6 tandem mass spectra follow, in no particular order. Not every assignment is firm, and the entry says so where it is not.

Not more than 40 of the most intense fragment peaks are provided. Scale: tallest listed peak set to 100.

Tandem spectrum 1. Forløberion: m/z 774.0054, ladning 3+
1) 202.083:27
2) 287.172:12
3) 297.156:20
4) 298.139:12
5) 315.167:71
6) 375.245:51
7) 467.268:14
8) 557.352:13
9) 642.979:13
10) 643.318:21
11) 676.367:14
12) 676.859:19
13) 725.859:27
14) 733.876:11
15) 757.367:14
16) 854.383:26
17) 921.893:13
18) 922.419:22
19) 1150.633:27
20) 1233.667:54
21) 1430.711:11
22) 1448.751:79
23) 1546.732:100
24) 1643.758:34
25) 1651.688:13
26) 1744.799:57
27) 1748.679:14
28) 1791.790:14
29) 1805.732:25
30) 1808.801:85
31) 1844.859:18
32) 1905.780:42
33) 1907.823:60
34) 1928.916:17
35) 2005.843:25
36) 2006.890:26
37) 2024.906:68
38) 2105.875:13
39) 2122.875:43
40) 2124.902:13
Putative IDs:
- NSLVTGGEDDR[+6.0201]M[+15.9949]S[+79.9663]VNSGSSSSK[+4.0251]	85%
Annotation:
  643.318 y7
  757.367 y8 +N
  1805.732 y17
  2005.843 y19 +VT
  202.083 b2 +NS
  315.167 b3 +L
  854.383 y17-H3PO4++
  1808.801 y18-H3PO4
  297.156 b3-H2O
  298.139 b3-NH3
  2105.875 b21-CH4SO
  287.172 a3

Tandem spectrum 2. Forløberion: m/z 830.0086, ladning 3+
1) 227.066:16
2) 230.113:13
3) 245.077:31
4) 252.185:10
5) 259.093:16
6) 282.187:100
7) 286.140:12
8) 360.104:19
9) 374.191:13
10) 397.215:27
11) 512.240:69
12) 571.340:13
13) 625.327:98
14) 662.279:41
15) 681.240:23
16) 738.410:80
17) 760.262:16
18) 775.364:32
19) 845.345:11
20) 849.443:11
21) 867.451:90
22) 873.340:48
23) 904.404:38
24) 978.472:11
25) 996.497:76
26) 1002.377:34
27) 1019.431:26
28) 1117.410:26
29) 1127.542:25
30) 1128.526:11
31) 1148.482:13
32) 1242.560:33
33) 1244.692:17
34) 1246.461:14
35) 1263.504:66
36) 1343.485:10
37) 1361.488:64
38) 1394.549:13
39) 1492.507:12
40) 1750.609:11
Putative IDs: unknown

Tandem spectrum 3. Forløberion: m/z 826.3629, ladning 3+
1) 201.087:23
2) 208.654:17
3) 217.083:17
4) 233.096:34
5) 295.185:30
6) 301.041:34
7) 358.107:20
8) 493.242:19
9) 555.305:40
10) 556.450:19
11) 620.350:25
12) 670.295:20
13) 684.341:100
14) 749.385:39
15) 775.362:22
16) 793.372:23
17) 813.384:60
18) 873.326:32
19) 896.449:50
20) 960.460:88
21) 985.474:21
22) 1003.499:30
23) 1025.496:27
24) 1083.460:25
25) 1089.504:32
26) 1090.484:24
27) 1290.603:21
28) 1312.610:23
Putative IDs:
- EMDTAR[+6.0201]T[+79.9663]PLSEAEFEEIM[+15.9949]NR[+6.0201]	60%
- EMDT[+79.9663]AR[+6.0201]TPLSEAEFEEIM[+15.9949]NR[+6.0201]	20%
- EMDTAR[+6.0201]TPLS[+79.9663]EAEFEEIM[+15.9949]NR[+6.0201]	10%
Annotation under the best match:
  295.185 y2 +NR[+6.0201]
  555.305 y4 +IM[+15.9949]
  684.341 y5 +E
  813.384 y6 +E
  960.460 y7 +F
  1089.504 y8 +E
  620.350 y5-CH4SO
  1312.610 y11-CH4SO
  358.107 b3-H2O
  793.372 b7-H3PO4
  873.326 b7-H2O
  1003.499 b9-H3PO4
  1083.460 b9-H2O
  1290.603 b12-H3PO4
  233.096 a2
  201.087 int EA
  217.083 int DT

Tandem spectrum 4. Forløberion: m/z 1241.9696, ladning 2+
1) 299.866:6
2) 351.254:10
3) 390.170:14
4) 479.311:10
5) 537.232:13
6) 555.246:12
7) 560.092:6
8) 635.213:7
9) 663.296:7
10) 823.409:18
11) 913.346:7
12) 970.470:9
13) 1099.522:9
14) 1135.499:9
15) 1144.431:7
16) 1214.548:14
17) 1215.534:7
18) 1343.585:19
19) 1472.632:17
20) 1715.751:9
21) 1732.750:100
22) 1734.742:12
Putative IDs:
- LS[+79.9663]SS[+79.9663]SEPYEEDEFNDDQSIK[+4.0251]	20%
- LSS[+79.9663]S[+79.9663]SEPYEEDEFNDDQSIK[+4.0251]	20%
- LS[+79.9663]S[+79.9663]SSEPYEEDEFNDDQSIK[+4.0251]	20%
- LSSS[+79.9663]S[+79.9663]EPYEEDEFNDDQSIK[+4.0251]	10%
Annotation under the best match:
  351.254 y3 +SIK[+4.0251]
  479.311 y4 +Q
  823.409 y7 +NDD
  970.470 y8 +F
  1099.522 y9 +E
  1214.548 y10 +D
  1343.585 y11 +E
  1472.632 y12 +E
  1732.750 y14 +PY
  663.296 y11-H2O++

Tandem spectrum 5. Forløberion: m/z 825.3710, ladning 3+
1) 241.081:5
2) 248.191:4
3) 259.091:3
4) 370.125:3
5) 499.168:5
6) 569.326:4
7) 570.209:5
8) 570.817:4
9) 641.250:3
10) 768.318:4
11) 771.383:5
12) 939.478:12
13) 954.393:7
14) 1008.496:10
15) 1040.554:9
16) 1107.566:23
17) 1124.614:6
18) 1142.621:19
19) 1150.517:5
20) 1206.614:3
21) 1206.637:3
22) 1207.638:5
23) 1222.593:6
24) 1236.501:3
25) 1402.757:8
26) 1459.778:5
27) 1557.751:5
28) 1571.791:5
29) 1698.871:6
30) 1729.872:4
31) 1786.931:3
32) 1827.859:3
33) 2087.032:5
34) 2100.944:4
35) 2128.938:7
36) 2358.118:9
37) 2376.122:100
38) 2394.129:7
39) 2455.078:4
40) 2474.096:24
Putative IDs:
- SSDLEDNR[+6.0201]S[+79.9663]EDSVR[+6.0201]PWTC[+57.0215]PK[+4.0251]	75%
Annotation:
  248.191 y2 +PK[+4.0251]
  570.817 y9++
  1827.859 y14
  1150.517 y18++
  1729.872 y14-H3PO4
  2087.032 y17-H3PO4
  1236.501 b11-H3PO4
  2128.938 b18-H3PO4
  2474.096 parent

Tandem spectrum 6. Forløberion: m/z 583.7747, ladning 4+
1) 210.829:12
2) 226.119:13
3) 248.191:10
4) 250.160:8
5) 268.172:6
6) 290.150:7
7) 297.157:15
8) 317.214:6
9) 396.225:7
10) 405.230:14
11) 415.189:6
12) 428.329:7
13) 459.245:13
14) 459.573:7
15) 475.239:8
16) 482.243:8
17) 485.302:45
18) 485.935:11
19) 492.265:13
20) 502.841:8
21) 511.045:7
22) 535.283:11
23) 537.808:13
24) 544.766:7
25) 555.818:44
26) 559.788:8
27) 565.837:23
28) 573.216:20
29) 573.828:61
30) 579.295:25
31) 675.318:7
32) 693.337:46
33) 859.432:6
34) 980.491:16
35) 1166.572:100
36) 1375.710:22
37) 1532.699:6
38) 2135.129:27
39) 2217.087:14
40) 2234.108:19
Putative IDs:
- SR[+6.0201]S[+79.9663]SS[+79.9663]PGK[+4.0251]PQAVSSLNSSHSR[+6.0201]	30%
- SR[+6.0201]SS[+79.9663]S[+79.9663]PGK[+4.0251]PQAVSSLNSSHSR[+6.0201]	30%
- S[+79.9663]R[+6.0201]SSS[+79.9663]PGK[+4.0251]PQAVSSLNSSHSR[+6.0201]	10%
- SR[+6.0201]S[+79.9663]S[+79.9663]SPGK[+4.0251]PQAVSSLNSSHSR[+6.0201]	10%
Annotation under the best match:
  268.172 y2 +SR[+6.0201]
  405.230 y3 +H
  492.265 y4 +S
  579.295 y5 +S
  290.150 y5++
  693.337 y6 +N
  980.491 y9 +SSL
  1375.710 y13
  459.245 y13+++
  250.160 b2 +SR[+6.0201]
  475.239 y4-NH3
  675.318 y6-H2O
  573.216 b5-H3PO4
  297.157 int PQA
  396.225 int PQAV

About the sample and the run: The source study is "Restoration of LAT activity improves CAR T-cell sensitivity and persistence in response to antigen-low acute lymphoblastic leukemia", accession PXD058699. Source organism: Homo sapiens. Digestion was done with trypsin. The experiment used Q Exactive HF-X as its mass spectrometer. Charge deconvolution was applied to those fragments whose charge was readable.